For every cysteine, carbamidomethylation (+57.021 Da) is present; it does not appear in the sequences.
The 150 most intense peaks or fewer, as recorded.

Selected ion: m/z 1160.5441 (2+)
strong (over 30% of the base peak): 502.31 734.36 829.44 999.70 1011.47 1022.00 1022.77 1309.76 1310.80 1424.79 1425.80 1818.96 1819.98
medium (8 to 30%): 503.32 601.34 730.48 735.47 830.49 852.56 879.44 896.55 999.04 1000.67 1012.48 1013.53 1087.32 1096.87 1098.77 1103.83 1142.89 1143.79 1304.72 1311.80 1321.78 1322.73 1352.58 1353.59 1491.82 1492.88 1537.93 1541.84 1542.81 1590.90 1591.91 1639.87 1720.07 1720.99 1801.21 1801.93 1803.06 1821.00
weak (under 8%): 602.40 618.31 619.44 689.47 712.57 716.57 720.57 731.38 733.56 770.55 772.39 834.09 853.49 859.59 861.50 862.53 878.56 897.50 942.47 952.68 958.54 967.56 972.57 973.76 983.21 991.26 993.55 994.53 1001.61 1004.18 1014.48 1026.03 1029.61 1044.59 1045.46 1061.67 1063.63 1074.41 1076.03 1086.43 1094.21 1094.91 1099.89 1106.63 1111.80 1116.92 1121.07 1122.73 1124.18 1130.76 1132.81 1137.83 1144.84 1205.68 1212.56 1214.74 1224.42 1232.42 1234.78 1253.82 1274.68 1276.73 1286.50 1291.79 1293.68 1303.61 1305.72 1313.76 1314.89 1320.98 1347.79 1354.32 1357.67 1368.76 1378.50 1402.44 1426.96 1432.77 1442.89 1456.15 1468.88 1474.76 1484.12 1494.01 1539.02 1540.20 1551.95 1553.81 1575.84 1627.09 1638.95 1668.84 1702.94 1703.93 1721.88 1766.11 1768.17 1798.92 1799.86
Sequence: NYPFCTIDPNVGIVEVPDDR
ID confidence: confident
Runners-up: none in contention
Elemental formula: C102H154N26O34S; Monoisotopic mass: 2319.0841 Da; Matched intensity: 60%; Bonds covered: 13 of 19; Organism: Bacillus subtilis; Precursor neutral mass: 2319.074 Da; Termini: one end was not made by the enzyme; Residues the ladder does not order: P3-F4, P9-N10, G12-I13, P17-R20
Assigned peaks: 502.31 y4, 503.32 y4 iso1, 601.34 y5, 602.40 y5 iso1, 730.48 y6, 731.38 y6 iso1, 829.44 y7, 830.49 y7 iso1, 878.56 b7-H2O, 879.44 b7-NH3, 896.55 b7, 897.50 b7 iso1, 993.55 b8-H2O, 994.53 b8-NH3, 999.70 y9, 1000.67 y9 iso1, 1011.47 b8, 1012.48 b8 iso1, 1022.00 y18^2, 1098.77 y10, 1099.89 y10 iso1, 1103.83 y19^2, 1291.79 y12-H2O, 1293.68 a11, 1303.61 b11-H2O, 1304.72 b11-NH3, 1305.72 b11-NH3 iso1, 1309.76 y12, 1310.80 y12 iso1, 1321.78 b11, 1322.73 b11 iso1, 1424.79 y13, 1425.80 y13 iso1, 1474.76 b13-NH3, 1491.82 b13, 1492.88 b13 iso1, 1537.93 y14, 1539.02 y14 iso1, 1590.90 b14, 1591.91 b14 iso1, 1638.95 y15, 1639.87 y15 iso1, 1702.94 b15-NH3, 1703.93 b15-NH3 iso1, 1798.92 y16, 1799.86 y16 iso1, 1801.93 b16-NH3, 1803.06 b16-NH3 iso1, 1818.96 b16, 1819.98 b16 iso1

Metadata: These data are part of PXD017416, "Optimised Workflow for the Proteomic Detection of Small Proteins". Species of origin: Bacillus subtilis subsp. subtilis str. 168. Sample details: strain: 168 trp+; material: cells (intracellular proteins); extract: Arg-C digest; method: LTQ Orbitrap Elite, CID. Precursor fragmentation: CID. The fragment scans are low resolution (about ±0.5 m/z).